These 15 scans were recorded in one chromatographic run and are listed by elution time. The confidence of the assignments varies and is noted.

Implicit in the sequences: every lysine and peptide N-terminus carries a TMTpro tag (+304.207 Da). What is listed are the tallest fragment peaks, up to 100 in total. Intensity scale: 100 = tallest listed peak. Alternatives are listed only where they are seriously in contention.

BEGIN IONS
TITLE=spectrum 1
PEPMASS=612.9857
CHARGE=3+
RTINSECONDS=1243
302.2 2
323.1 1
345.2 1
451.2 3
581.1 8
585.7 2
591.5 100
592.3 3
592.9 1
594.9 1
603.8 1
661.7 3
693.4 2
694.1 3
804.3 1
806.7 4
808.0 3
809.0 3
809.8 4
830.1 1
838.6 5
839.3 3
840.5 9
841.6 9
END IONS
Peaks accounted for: -
Call: no peptide assigned
Precursor neutral mass: 1835.935 Da

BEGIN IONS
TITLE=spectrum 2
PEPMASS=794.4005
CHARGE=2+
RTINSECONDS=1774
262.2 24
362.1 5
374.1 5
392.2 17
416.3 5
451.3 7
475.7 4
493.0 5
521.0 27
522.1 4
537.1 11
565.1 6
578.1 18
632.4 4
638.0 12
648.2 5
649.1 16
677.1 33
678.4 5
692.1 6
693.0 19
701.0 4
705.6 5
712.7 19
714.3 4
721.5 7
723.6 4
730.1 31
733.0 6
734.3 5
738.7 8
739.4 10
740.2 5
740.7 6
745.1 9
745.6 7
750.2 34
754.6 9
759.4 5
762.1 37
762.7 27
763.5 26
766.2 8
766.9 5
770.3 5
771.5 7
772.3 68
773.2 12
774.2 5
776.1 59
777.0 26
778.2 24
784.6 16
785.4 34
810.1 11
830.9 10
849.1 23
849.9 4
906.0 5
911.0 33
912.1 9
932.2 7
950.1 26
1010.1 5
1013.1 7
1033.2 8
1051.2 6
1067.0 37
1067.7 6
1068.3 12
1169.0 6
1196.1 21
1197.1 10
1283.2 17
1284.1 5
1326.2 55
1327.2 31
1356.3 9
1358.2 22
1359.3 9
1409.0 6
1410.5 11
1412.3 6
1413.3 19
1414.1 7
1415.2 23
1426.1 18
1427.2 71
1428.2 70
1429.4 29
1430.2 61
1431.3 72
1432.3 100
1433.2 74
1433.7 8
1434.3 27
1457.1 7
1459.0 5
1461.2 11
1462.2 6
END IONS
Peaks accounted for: 1326.2 [b10], 1067.0 [y10], 785.4 [precursor-H2O++], 911.0 [y8], 677.1 [b4], 1327.2 [b10 M+1], 521.0 [b2], 950.1 [b7], 849.1 [b6], 1196.1 [y11], 1413.3 [b11], 578.1 [b3], 649.1 [a4], 638.0 [y5], 537.1 [y4], 810.1 [y7], 1197.1 [y11 M+1], 912.1 [y8 M+1], 1033.2 [b8-H2O], 1414.1 [b11 M+1], 932.2 [b7-H2O], 1051.2 [b8], 1010.1 [y9], 493.0 [a2], 849.9 [b6 M+1], 522.1 [b2 M+1]
Call: SEGVTATTGW(diox)SR, probability 85%
Calculated mass: 1586.7861 Da
Matched intensity: 26%
Cleavages seen: 10 of 11
Precursor neutral mass: 1586.786 Da
Order taken from the database: G9-W10

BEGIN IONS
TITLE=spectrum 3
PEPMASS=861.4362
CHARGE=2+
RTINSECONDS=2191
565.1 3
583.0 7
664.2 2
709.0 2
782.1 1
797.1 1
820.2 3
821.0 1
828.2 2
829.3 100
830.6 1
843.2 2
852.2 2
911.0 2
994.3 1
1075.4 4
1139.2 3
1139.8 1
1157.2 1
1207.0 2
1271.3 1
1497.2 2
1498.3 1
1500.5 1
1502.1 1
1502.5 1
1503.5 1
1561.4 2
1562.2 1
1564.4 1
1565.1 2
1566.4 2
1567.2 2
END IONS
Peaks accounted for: 583.0 [b2], 1139.2 [b7-H2O], 664.2 [y3], 1271.3 [b8], 782.1 [b4]
Call: M(diox)DAQEM(ox)VNK, probability 40%
Precursor neutral mass: 1720.858 Da

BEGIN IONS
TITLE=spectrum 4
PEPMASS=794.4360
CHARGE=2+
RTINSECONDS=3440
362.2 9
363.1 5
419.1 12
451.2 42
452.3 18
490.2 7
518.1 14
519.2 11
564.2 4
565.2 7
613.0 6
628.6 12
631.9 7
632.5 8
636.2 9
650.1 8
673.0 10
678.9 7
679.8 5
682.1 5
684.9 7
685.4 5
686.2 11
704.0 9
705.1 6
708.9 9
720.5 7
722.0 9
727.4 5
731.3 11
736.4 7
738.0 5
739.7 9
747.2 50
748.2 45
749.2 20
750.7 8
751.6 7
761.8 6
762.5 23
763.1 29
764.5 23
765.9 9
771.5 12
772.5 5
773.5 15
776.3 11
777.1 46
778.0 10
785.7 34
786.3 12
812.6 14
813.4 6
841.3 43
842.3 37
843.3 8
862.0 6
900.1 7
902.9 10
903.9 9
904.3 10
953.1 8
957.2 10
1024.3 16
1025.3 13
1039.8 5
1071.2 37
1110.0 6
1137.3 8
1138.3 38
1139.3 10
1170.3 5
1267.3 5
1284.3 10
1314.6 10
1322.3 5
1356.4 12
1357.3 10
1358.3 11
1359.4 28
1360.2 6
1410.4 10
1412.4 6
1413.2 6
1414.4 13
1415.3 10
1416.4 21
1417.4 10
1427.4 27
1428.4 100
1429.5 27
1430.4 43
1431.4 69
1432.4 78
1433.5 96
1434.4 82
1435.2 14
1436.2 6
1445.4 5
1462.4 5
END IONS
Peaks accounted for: 747.2 [b5], 841.3 [y4], 451.2 [y1], 785.7 [precursor-H2O++], 1024.3 [b7], 518.1 [b3], 419.1 [b2], 362.2 [b1], 1137.3 [b8], 490.2 [a3], 727.4 [y3], 564.2 [y2]
Call: GGVNDNM(diox)IK, probability 40%
Precursor neutral mass: 1586.857 Da

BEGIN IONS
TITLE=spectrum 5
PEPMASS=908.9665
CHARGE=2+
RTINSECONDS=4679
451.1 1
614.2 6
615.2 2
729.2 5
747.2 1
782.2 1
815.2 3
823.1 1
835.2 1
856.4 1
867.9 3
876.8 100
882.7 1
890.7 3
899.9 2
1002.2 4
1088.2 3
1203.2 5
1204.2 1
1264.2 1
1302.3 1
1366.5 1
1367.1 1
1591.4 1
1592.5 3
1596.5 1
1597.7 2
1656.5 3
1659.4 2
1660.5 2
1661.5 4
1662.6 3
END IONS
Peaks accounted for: 614.2 [y2], 729.2 [y3], 1203.2 [b8], 1002.2 [y6], 815.2 [b4], 1088.2 [b7], 899.9 [precursor-H2O++], 615.2 [y2 M+1], 451.1 [y1], 1204.2 [b8 M+1]
Call: TM(ox)YVSADDYK, probability 70%
Precursor neutral mass: 1815.918 Da

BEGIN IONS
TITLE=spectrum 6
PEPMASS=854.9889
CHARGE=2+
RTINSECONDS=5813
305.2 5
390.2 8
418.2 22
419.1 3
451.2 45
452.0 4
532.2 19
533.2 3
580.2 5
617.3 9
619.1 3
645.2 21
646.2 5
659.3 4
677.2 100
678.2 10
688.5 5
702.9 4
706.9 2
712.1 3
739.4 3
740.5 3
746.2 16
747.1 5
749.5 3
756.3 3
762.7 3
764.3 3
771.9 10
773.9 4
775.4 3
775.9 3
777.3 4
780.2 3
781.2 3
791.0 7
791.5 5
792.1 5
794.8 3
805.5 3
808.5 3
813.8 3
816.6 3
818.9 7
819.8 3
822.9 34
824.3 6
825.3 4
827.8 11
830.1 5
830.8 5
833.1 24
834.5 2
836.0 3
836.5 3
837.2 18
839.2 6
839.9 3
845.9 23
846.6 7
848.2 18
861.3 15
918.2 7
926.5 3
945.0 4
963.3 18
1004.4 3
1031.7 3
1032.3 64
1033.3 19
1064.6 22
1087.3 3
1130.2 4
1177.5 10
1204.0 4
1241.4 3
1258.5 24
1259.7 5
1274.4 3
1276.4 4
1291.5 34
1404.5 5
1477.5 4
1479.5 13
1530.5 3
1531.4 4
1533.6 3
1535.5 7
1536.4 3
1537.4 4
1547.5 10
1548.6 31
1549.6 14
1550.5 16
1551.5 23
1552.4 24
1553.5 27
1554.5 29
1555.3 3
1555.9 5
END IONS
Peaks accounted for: 677.2 [y3], 1032.3 [b7], 451.2 [y1], 1291.5 [y9], 1258.5 [b9], 845.9 [precursor-H2O++], 418.2 [b1], 1064.6 [y7], 645.2 [b3], 532.2 [b2], 1033.3 [b7 M+1], 963.3 [y6], 848.2 [y5], 746.2 [b4], 861.3 [b5], 678.2 [y3 M+1], 1177.5 [y8], 617.3 [a3], 390.2 [a1], 580.2 [y2], 747.1 [b4 M+1], 452.0 [y1 M+1], 1004.4 [a7], 533.2 [b2 M+1], 419.1 [b1 M+1]
Call: LNLTDGNPEK, probability 99%
Calculated mass: 1707.9652 Da
Matched intensity: 50%
Cleavages seen: 8 of 9
Precursor neutral mass: 1707.963 Da
Order taken from the database: G6-N7

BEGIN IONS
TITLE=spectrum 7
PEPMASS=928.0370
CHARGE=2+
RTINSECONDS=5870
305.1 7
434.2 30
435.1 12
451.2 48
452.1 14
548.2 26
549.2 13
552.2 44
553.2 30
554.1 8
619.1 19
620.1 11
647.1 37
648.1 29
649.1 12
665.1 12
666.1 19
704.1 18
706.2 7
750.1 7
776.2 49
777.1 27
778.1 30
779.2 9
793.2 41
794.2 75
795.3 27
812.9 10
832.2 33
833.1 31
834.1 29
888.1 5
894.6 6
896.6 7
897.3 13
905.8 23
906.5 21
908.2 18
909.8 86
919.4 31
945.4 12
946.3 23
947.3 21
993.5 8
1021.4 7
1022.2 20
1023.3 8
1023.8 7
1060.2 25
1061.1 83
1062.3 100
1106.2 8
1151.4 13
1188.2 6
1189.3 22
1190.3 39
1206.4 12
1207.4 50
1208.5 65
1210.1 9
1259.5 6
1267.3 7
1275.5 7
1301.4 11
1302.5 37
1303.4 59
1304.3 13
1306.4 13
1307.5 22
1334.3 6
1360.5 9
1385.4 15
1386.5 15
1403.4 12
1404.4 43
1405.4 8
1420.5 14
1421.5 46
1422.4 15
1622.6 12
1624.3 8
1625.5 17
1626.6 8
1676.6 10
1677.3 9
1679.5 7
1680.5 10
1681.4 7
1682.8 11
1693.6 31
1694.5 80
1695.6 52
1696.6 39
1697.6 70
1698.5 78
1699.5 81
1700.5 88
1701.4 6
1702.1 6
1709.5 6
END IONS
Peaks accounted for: 451.2 [y1], 552.2 [y2], 793.2 [y4], 647.1 [b3], 832.2 [b5], 434.2 [b1 or y1-NH3], 548.2 [b2], 1060.2 [b7], 619.1 [a3], 908.2 [y5], 704.1 [b4], 452.1 [y1 M+1], 665.1 [y3], 1206.4 [y8], 945.4 [b6], 1301.4 [b9], 1021.4 [y6], 1188.2 [b8]
Call: ENVGQIDQITK selected as M+2, probability 85% / ENVGQIDQ(deam)ITK selected as M+1, probability 10%
Calculated mass: 1852.0551 Da
Matched intensity: 17%
Cleavages seen: 9 of 10
Precursor neutral mass: 1854.059 Da (M+2 peak)
Order taken from the database: E1-N2

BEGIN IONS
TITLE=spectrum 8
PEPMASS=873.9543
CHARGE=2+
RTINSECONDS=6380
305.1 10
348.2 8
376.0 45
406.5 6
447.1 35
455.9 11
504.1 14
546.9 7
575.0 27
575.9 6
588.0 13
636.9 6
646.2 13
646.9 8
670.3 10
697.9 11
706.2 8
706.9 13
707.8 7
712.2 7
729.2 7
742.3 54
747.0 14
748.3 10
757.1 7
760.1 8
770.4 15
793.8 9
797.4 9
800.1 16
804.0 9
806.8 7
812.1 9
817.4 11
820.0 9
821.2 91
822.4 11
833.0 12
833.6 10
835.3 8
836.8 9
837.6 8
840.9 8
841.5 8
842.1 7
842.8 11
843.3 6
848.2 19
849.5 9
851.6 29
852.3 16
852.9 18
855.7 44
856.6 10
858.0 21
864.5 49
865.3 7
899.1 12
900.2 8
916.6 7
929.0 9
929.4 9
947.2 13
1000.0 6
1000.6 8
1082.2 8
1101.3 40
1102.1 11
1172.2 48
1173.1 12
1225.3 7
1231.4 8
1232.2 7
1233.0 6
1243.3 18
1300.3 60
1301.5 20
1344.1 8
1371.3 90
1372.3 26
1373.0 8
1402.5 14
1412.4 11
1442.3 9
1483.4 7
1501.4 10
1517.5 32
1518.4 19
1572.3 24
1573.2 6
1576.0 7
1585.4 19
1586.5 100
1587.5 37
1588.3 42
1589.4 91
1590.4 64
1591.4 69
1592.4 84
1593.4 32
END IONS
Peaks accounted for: 1371.3 [y13], 1300.3 [y12], 864.5 [precursor-H2O++], 1172.2 [y10], 376.0 [b1], 1101.3 [y9], 447.1 [b2], 575.0 [b4], 1372.3 [y13 M+1], 1572.3 [b13], 848.2 [b7], 1243.3 [y11], 800.1 [y6], 504.1 [b3], 1402.5 [b11], 747.0 [b6], 947.2 [b8], 646.2 [b5], 899.1 [y7], 1173.1 [y10 M+1], 1102.1 [y9 M+1], 455.9 [y4-H2O], 1501.4 [b12], 900.2 [y7 M+1], 1483.4 [b12-H2O], 729.2 [b6-H2O], 1225.3 [y11-H2O], 1000.0 [y8], 636.9 [y5], 1573.2 [b13 M+1], 575.9 [b4 M+1]
Call: AAGAATTVYM(diox)EVAR, probability 90%
Calculated mass: 1745.8943 Da
Matched intensity: 34%
Cleavages seen: 12 of 13
Precursor neutral mass: 1745.894 Da
Order taken from the database: M10-E11

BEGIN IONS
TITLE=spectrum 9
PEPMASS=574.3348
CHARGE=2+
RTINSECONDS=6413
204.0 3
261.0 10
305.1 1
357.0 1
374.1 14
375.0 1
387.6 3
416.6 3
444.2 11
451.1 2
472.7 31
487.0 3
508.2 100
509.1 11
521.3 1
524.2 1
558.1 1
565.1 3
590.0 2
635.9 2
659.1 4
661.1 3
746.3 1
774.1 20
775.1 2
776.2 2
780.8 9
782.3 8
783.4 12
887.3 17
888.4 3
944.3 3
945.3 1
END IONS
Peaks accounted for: 774.1 [b5], 887.3 [b6], 374.1 [y4], 261.0 [y3], 944.3 [b7], 661.1 [b4], 565.1 [precursor-H2O++], 204.0 [y2], 888.4 [b6 M+1], 487.0 [y5], 775.1 [b5 M+1], 375.0 [y4 M+1], 945.3 [b7 M+1]
Call: DAVAIIGAN, probability 99%
Calculated mass: 1146.6569 Da
Matched intensity: 29%
Cleavages seen: 4 of 8
Precursor neutral mass: 1146.655 Da
Order taken from the database: D1-A4, A8-N9

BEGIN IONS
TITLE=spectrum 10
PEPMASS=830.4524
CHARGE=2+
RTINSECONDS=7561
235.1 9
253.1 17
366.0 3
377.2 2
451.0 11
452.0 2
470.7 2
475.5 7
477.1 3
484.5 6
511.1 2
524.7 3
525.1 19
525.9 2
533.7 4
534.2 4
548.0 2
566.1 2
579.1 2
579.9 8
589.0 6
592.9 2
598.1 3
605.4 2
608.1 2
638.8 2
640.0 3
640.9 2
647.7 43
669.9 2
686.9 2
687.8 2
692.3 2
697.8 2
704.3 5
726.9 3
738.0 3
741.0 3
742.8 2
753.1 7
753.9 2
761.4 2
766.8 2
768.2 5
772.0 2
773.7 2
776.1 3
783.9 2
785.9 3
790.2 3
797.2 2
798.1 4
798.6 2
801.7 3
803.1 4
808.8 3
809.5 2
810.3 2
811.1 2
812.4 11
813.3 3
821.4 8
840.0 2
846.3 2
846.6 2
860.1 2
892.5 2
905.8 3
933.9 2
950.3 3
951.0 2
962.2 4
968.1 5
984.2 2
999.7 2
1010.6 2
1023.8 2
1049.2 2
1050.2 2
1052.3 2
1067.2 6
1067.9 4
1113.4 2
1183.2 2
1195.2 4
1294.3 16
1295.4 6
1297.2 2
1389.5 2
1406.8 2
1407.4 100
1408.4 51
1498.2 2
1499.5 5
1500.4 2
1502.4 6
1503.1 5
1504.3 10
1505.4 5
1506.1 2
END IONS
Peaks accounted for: 1407.4 [b11], 1408.4 [b11 M+1], 253.1 [y2], 1294.3 [b10], 753.1 [b4], 1295.4 [b10 M+1], 1067.2 [b8], 968.1 [b7], 1195.2 [b9], 640.0 [b3], 477.1 [b2], 950.3 [b7-H2O], 366.0 [y3], 776.1 [y7-NH3], 592.9 [y5], 753.9 [b4 M+1]
Call: GDYLGGTVQVIPH, probability 99%
Calculated mass: 1658.8953 Da
Matched intensity: 42%
Cleavages seen: 8 of 12
Precursor neutral mass: 1658.890 Da
Order taken from the database: G1-D2, G5-T7, P12-H13

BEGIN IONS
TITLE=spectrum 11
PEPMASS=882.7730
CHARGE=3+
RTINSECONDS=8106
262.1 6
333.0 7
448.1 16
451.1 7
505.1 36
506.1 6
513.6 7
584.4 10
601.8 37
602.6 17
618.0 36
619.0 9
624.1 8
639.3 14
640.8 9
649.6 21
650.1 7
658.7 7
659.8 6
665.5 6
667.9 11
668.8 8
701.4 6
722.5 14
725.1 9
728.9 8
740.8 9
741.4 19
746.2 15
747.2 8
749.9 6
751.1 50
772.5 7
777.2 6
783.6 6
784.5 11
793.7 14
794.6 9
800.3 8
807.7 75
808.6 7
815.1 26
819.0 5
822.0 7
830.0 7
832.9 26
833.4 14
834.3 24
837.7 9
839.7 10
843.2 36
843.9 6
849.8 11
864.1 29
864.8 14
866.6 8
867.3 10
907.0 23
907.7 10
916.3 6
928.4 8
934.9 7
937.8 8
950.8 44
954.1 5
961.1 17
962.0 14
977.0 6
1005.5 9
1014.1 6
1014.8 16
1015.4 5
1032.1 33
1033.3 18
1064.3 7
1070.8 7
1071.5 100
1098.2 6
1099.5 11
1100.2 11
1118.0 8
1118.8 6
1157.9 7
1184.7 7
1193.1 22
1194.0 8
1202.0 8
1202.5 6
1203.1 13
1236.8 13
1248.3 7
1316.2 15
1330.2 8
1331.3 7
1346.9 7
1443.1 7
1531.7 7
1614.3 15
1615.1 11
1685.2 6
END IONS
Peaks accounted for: 1071.5 [b17++], 807.7 [b12++], 751.1 [b11++], 950.8 [b15++], 601.8 [y12++], 843.2 [b13++], 618.0 [y6], 505.1 [y5], 1032.1 [y10], 815.1 [b4], 834.3 [b13-H2O++], 907.0 [b14++ or y18-H2O++], 1193.1 [b20++], 1033.3 [y10 M+1], 961.1 [y9], 448.1 [y4], 1014.8 [b16++], 1316.2 [b9], 746.2 [y7], 722.5 [y14++], 833.4 [y8], 1236.8 [b21++], 1203.1 [b8], 1100.2 [b18++], 667.9 [b3], 849.8 [y17-H2O++], 619.0 [y6 M+1], 747.2 [y7 M+1], 650.1 [b3-H2O], 772.5 [y15++], 333.0 [y3], 830.0 [y16++], 916.3 [y18++], 1202.5 [y12], 506.1 [y5 M+1], 665.5 [y13++]
Call: YTVM(ox)N(deam)GDTLQGIAQSQLGDASR, probability 90%
Calculated mass: 2645.2928 Da
Matched intensity: 57%
Cleavages seen: 18 of 21
Source protein: Gp14.1 (14.1, B6V2Q3)
Precursor neutral mass: 2645.297 Da
Order taken from the database: Y1-V3, N5-G6

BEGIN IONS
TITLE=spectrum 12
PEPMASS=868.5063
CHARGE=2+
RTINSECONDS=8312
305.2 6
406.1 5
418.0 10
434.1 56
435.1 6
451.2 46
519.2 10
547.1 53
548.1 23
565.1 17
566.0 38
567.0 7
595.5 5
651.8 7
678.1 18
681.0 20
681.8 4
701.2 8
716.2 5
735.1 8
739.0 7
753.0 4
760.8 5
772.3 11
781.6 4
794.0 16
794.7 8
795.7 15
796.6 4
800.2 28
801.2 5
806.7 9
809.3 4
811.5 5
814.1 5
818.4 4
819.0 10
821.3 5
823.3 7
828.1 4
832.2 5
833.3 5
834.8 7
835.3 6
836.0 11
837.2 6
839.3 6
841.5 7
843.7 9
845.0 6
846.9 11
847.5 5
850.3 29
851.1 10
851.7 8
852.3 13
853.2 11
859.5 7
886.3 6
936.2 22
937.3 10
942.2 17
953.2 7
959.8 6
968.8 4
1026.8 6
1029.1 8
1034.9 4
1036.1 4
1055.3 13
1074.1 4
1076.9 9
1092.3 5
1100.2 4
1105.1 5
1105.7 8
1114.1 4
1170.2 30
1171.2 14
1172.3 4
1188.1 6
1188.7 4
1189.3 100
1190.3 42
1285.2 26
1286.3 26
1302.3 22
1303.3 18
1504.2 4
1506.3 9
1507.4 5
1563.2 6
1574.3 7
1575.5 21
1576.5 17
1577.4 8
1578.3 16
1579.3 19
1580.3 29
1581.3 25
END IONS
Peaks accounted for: 1189.3 [y9], 434.1 [b1], 547.1 [b2], 451.2 [y1], 1190.3 [y9 M+1], 566.0 [y2], 1170.2 [b9], 800.2 [b5], 548.1 [b2 M+1], 936.2 [y6], 681.0 [y3], 942.2 [b7], 794.0 [y4], 1171.2 [b9 M+1], 1055.3 [b8], 937.3 [y6 M+1], 701.2 [b4], 567.0 [y2 M+1], 651.8 [y10++], 435.1 [b1 M+1], 406.1 [a1], 801.2 [b5 M+1], 1092.3 [y8], 681.8 [y3 M+1]
Call: ELPGVAALN(deam)DK, probability 99%
Calculated mass: 1735.0013 Da
Matched intensity: 45%
Cleavages seen: 9 of 10
Precursor neutral mass: 1734.998 Da
Order taken from the database: none

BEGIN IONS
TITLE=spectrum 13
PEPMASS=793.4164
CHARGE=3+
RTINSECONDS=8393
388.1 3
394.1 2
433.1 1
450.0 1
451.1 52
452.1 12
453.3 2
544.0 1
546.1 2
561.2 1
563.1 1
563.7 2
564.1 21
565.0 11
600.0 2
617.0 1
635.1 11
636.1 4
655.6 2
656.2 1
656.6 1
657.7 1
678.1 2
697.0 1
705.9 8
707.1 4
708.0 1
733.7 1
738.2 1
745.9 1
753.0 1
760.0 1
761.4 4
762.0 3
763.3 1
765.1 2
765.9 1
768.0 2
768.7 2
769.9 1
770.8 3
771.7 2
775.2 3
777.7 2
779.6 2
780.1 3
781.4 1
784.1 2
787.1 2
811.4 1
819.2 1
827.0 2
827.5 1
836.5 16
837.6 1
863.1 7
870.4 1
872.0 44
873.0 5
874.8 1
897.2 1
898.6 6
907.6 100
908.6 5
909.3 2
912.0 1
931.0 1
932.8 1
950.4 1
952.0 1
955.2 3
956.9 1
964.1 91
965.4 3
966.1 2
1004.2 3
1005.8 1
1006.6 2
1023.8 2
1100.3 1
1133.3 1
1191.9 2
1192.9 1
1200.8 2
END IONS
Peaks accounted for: 907.6 [b15++], 964.1 [b16++], 451.1 [y1], 872.0 [b14++], 564.1 [y2], 836.5 [b13++], 452.1 [y1 M+1], 635.1 [y3], 636.1 [y3 M+1], 770.8 [b12-H2O++], 546.1 [y2-H2O], 779.6 [b12++]
Call: YDTGGSSQVDDELAALK selected as M+1, probability 85%
Calculated mass: 2376.2306 Da
Matched intensity: 70%
Cleavages seen: 5 of 16
Precursor neutral mass: 2377.227 Da (M+1 peak)
Order taken from the database: Y1-E12

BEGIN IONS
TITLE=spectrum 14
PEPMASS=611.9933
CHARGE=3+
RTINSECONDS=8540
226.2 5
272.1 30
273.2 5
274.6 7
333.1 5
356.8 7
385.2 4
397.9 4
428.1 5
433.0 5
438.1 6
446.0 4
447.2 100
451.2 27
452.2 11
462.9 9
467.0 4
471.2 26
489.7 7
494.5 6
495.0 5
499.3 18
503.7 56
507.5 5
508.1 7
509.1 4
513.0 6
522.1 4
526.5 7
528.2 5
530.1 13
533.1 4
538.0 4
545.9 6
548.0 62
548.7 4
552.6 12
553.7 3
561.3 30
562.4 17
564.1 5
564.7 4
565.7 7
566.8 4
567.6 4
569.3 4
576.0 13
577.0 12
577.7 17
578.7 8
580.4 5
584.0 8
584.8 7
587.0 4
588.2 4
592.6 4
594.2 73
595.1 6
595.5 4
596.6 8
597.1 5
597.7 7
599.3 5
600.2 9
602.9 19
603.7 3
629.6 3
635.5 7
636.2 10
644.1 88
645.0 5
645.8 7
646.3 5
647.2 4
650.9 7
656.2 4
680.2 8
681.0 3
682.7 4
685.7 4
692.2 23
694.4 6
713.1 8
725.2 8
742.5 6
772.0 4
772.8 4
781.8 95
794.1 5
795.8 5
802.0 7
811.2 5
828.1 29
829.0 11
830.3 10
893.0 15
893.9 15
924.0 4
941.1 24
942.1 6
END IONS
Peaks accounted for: 447.2 [b5++], 781.8 [b11++], 503.7 [b6++], 561.3 [b7++], 272.1 [y2], 471.2 [y8++], 692.2 [y12++], 499.3 [y4], 577.7 [y10++], 725.2 [b10++], 680.2 [b3], 385.2 [y3]
Call: M(ox)LDNVIDVN(deam)NLPR, probability 95%
Calculated mass: 1832.9627 Da
Matched intensity: 33%
Cleavages seen: 8 of 12
Source protein: Ribonucleoside-diphosphate reductase (2.9, B6V2M9)
Precursor neutral mass: 1832.958 Da
Order taken from the database: L2-D3, N4-V5, V8-N9, P12-R13

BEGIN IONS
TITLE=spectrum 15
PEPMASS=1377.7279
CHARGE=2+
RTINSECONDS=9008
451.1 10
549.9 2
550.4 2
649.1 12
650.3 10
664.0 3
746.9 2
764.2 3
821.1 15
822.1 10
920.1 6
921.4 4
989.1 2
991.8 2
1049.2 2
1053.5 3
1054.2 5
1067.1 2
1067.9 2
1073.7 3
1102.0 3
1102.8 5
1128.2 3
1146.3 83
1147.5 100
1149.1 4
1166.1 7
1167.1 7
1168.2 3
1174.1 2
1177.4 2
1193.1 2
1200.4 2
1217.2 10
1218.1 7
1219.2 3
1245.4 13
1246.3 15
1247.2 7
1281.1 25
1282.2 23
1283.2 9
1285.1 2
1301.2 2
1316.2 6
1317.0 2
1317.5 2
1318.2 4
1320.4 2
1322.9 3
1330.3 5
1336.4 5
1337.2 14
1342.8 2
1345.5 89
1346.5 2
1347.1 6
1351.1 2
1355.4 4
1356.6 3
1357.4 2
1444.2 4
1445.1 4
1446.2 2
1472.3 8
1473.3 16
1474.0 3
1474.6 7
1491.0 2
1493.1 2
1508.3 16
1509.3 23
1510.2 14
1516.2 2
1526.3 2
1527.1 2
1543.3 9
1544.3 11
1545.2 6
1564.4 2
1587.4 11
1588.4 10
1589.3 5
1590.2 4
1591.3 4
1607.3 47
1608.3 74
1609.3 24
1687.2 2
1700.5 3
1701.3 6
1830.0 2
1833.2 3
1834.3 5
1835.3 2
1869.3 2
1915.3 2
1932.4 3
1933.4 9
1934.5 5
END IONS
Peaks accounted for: 1146.3 [y8], 1508.3 [b10], 821.1 [y5], 1245.4 [y9], 649.1 [y3], 1587.4 [y12], 451.1 [y1], 822.1 [y5 M+1], 1588.4 [y12 M+1], 1166.1 [b7], 920.1 [y6], 1355.4 [y10-H2O], 1149.1 [b7-NH3], 764.2 [y4], 664.0 [b3], 1700.5 [y13]
Call: TEEM(ox)NQIDVQVPEVGDVVK selected as M+1, probability 99%
Calculated mass: 2752.4450 Da
Matched intensity: 22%
Cleavages seen: 10 of 18
Precursor neutral mass: 2753.441 Da (M+1 peak)
Order taken from the database: T1-E3, M4-Q6, D8-Q10, P12-E13

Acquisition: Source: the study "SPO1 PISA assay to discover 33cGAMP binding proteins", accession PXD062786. The sample originates from Bacillus phage SPO1. Conditions of this sample: material: phage-infected cell lysate; extract: soluble protein after heat treatment (PISA); multiplexed conditions: buffer control, 3′3′-cGAMP 200 µM, 3′3′-cGG 200 µM; heat gradient 48–58 °C. The proteins had been digested by trypsin. These are CID spectra acquired on Orbitrap Eclipse. Fragment masses are of low resolution, good to about 0.5 m/z.